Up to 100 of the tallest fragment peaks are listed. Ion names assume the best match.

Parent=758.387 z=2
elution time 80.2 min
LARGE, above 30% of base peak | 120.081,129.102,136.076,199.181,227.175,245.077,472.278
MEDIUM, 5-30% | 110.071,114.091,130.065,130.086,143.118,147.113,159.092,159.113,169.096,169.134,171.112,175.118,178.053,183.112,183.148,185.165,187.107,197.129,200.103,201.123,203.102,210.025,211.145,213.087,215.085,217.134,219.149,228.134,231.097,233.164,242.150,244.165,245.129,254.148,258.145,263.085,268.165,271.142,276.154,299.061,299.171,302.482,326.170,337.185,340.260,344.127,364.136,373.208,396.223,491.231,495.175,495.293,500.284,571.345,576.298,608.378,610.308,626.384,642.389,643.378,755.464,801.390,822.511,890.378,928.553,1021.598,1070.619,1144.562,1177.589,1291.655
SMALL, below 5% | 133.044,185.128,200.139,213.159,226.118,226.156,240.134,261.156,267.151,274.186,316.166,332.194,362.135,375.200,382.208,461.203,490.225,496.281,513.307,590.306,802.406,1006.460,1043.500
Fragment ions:
- y2 +ED, 263.085
- y3 +T, 364.136
- y4 +M, 495.175
- y8, 890.378
- b2 +IL, 227.175
- b3 +L, 340.260
- b6 +QGT, 626.384
- b8 +PV, 822.511
- b10 +AQ, 1021.598
- y2-H2O, 245.077
- b6-H2O, 608.378
- a2, 199.181
Possible peptides:
  ILLQGTPVAQMTED | strong
Modified residues: none; Calculated mass: 1514.7650 Da; Intensity explained: 14%; Bond coverage: 7 of 13; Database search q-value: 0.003; Stretches of unproven order: Q4-T6, P7-V8, A9-Q10, E13-D14

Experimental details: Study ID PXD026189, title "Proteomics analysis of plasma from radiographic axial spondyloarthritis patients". The sample was prepared from Homo sapiens. Sample conditions: material: depleted plasma; treatment: adalimumab; clinical group: axial spondyloarthritis, responder. Cleavage enzyme: trypsin. The instrument in this experiment was Q Exactive HF.